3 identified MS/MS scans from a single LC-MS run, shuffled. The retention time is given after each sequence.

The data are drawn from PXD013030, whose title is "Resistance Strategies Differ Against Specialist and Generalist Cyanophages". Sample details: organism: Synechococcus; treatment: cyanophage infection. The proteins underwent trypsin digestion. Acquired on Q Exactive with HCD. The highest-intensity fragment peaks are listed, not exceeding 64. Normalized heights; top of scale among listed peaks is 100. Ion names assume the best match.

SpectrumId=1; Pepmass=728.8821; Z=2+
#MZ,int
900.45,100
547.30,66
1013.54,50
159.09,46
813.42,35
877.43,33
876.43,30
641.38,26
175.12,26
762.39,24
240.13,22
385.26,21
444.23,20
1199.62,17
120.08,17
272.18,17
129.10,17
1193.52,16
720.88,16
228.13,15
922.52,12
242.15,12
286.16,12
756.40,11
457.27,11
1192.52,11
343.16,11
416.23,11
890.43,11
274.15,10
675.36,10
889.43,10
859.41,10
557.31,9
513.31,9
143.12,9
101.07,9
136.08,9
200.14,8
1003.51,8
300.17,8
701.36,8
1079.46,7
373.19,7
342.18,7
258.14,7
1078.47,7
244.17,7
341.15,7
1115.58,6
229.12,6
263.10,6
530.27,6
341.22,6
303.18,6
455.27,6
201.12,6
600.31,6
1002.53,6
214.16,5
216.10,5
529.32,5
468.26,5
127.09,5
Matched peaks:
m/z 175.12: y1 +R
m/z 385.26: y3 +PL
m/z 641.38: y5 +QQ
m/z 756.40: y6 +N(deam)
m/z 813.42: y7 +G
m/z 900.45: y8 +S
m/z 1013.54: y9 +L
m/z 1199.62: y10 +W
m/z 600.31: y10^2
m/z 444.23: b4
m/z 557.31: b5 +L
m/z 701.36: b7 +SG
m/z 240.13: b3-H2O
m/z 416.23: a4
m/z 529.32: a5
m/z 201.12: internal LS
m/z 272.18: internal WL-CO
m/z 286.16: internal VW
m/z 300.17: internal WL
m/z 373.19: internal SVW
m/z 101.07: imm Q
m/z 159.09: imm W
Proposed sequence: ASVWLSGN(deam)QQPLR (confidence 98%)
Retention time: 139.4 min

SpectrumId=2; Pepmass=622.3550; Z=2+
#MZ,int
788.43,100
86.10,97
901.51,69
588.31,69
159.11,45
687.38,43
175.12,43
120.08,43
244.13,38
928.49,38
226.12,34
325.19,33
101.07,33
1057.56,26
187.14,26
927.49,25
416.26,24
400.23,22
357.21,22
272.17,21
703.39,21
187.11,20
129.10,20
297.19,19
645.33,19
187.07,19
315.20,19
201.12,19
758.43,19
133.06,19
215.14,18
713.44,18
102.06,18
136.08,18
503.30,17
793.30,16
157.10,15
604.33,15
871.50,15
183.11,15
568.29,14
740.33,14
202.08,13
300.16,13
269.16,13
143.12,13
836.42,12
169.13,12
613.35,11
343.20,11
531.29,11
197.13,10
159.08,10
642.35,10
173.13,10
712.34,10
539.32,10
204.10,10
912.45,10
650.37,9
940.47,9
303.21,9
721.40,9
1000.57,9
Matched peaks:
m/z 175.12: y1 +R
m/z 416.26: y4 +GIA
m/z 588.31: y6 +GD
m/z 687.38: y7 +V
m/z 788.43: y8 +T
m/z 901.51: y9 +L
m/z 1000.57: y10 +V
m/z 157.10: b2 +VG
m/z 244.13: b3 +S
m/z 343.20: b4 +V
m/z 226.12: b3-H2O
m/z 325.19: b4-H2O
m/z 539.32: b6-H2O
m/z 129.10: a2
m/z 315.20: a4
m/z 613.35: parent-H2O^2
m/z 159.11: internal SV-CO
m/z 173.13: internal TV-CO
m/z 183.11: internal TV-H2O
m/z 187.11: internal SV
m/z 187.14: internal LT-CO
m/z 197.13: internal LT-H2O
m/z 201.12: internal TV
m/z 215.14: internal LT
m/z 357.21: internal GSVL
m/z 86.10: imm L/I
Proposed sequence: VGSVLTVGDGIAR (confidence 99%)
Retention time: 130.5 min

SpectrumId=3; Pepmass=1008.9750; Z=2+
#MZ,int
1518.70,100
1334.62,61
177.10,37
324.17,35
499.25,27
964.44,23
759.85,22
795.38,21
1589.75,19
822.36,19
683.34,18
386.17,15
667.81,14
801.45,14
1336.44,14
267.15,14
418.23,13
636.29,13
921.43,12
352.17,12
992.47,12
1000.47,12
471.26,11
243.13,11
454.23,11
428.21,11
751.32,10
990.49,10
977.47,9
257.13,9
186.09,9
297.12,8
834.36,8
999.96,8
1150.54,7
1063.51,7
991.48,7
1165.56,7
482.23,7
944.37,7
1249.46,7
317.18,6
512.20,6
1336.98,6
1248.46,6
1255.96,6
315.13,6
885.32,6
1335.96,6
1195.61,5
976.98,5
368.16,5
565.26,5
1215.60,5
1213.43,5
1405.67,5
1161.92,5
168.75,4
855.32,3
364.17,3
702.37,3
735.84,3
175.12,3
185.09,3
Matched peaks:
m/z 175.12: y1 +R
m/z 565.26: y5
m/z 636.29: y6 +A
m/z 751.32: y7 +D
m/z 822.36: y8 +A
m/z 921.43: y9 +V
m/z 992.47: y10 +A
m/z 1063.51: y11 +A
m/z 1150.54: y12 +S
m/z 1334.62: y14 +PS
m/z 667.81: y14^2
m/z 1405.67: y15 +A
m/z 1518.70: y16 +P(ox)
m/z 759.85: y16^2
m/z 1589.75: y17 +A
m/z 795.38: y17^2
m/z 243.13: b2 +LE
m/z 428.21: b4 +GQ
m/z 499.25: b5 +A
m/z 683.34: b7 +P(ox)A
m/z 1195.61: b13
m/z 482.23: b5-NH3
m/z 471.26: a5
m/z 1000.47: parent-NH3^2
m/z 185.09: internal AP(ox)
m/z 186.09: internal GQ
m/z 257.13: internal GQA
m/z 297.12: internal EGQ-H2O
m/z 315.13: internal EGQ
m/z 386.17: internal EGQA
Proposed sequence: LEGQAP(ox)APSSAAVADASSSER (confidence 90%)
Retention time: 89.0 min